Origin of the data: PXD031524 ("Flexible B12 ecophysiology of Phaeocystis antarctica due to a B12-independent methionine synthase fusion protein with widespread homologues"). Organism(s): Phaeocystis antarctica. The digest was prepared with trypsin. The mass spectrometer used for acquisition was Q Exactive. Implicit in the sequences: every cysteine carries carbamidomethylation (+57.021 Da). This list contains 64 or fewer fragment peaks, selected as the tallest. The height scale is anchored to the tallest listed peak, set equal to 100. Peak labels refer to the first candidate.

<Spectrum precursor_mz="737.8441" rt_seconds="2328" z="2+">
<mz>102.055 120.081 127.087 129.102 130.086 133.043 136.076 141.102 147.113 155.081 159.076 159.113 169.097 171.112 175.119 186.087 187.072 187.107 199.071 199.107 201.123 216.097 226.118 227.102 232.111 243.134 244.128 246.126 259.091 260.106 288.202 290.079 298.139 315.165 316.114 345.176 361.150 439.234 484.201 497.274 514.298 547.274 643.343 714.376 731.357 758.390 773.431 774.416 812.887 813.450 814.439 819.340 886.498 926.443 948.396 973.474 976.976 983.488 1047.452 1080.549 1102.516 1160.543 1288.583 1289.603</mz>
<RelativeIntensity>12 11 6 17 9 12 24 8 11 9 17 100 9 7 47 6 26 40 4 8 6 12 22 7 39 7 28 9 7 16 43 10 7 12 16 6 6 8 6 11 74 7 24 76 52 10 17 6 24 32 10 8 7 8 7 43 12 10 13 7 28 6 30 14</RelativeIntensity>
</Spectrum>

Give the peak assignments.
175.119,y1+
288.202,y2+
514.298,y4+
643.343,y5+
714.376,y6+
813.450,y7+
973.474,y8+
1102.516,y9+
1288.583,y11+
187.107,b2+
244.128,b3+
497.274,y4-NH3+
169.097,b2-H2O+
226.118,b3-H2O+
484.201,b5-H2O+
159.113,a2+
159.076,internal GE-CO
171.112,internal VA
187.072,internal GE
199.107,internal EP-CO
227.102,internal EP
232.111,internal CV-CO
243.134,internal EL
259.091,internal EE
260.106,internal CV
290.079,internal EC
298.139,internal AEP
316.114,internal GEE
102.055,immonium E
133.043,immonium C(cam)

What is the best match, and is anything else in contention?
SVGEECVAEPELR
Reliability: secure
Also possible: nothing close